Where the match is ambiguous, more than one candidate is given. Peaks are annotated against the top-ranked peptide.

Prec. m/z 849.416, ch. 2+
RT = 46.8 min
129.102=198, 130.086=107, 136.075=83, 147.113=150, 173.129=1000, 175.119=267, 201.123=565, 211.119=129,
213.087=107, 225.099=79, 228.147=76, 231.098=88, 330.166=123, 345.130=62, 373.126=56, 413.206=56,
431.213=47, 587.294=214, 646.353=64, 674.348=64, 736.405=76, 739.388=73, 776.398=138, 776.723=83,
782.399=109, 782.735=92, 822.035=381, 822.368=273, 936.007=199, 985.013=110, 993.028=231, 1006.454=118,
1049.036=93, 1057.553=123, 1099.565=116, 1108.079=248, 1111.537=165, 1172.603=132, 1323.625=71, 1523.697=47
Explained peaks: y1 175.12; y10 1111.54; y12 1323.63; b2 228.15; b5 587.29; b14 1523.70; b2-17 211.12
Plausible peptides:
- ARFPDTASVQSSFER [good, 90%]
Calculated monoisotopic mass: 1696.8169 Da
Matched intensity: 15%
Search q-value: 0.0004
Organism: Mus musculus
Measured neutral mass: 1696.817 Da
Order taken from the database: A1-R2, P4-D5, T6-E14

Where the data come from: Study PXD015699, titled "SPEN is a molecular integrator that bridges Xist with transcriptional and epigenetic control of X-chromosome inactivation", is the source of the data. Source organism: Mus musculus. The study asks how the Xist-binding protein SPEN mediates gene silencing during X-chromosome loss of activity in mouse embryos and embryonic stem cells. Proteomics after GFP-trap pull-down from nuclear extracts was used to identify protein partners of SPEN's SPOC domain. Sample details: material: nuclear extract; extract: GFP-trap immunoprecipitate. Peptides were produced with trypsin as the protease. Spectra from Q Exactive HF-X, fragmentation method HCD.